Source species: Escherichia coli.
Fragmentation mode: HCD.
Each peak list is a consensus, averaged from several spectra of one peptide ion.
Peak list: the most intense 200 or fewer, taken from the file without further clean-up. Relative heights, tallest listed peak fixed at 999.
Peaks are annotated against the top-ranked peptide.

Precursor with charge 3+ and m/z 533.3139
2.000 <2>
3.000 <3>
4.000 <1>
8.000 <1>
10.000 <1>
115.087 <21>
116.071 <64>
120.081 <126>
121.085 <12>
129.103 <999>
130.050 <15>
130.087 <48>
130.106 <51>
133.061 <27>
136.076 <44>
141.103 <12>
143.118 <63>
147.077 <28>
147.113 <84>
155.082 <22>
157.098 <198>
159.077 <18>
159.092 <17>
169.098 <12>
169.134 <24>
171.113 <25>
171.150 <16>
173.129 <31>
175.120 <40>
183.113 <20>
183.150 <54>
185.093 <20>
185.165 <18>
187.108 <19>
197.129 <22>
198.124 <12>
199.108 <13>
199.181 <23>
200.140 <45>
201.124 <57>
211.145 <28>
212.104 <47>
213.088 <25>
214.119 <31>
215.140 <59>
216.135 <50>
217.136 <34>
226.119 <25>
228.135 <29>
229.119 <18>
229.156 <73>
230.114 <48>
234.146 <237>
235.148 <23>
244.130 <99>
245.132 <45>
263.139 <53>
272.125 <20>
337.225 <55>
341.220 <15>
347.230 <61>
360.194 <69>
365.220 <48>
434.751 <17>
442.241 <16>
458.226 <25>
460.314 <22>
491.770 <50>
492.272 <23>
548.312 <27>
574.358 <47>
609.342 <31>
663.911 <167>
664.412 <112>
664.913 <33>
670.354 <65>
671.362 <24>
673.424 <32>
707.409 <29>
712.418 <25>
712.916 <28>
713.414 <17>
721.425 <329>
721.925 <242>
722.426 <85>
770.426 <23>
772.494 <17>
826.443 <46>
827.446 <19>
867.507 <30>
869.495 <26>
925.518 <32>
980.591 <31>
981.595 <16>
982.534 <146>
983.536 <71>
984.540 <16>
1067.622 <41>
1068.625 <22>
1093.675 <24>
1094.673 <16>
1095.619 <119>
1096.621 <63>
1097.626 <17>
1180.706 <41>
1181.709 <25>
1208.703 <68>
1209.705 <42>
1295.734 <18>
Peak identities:
- a2, 129.103
- y13^2, 721.425
- y13^2+i, 721.925
- y2, 234.146
- b2, 157.098
- y12^2, 663.911
- y12^2+i, 664.412
- a3, 244.130
- y13^2+2i, 722.426
- y1, 147.113
- int(GL-28), 143.118
- y3, 347.230
- int(IS), 201.124
- a2+i, 130.106
- y2-18, 216.135
- y1-17, 130.087
- y5, 574.358
- b8, 826.443
- int(NL-28), 200.140
- y12^2+2i, 664.913
- y6, 673.424
- b9, 925.518
- int(VN), 214.119
- int(IS-28), 173.129
- int(NL), 228.135
- y13-17^2, 712.916
- int(GL), 171.113
- y13-18^2, 712.418
- y2+i, 235.148
- y4, 460.314
- int(IS-18), 183.113
- b3, 272.125
- b8+i, 827.446
- int(LD), 229.119
- y7, 772.494
- y13-17^2+i, 713.414
- int(DGLR), 442.241
- int(NLI), 341.220
Sequences that fit:
1. GVDGLRLDVVNLISK (confidence 99%)
PTMs: none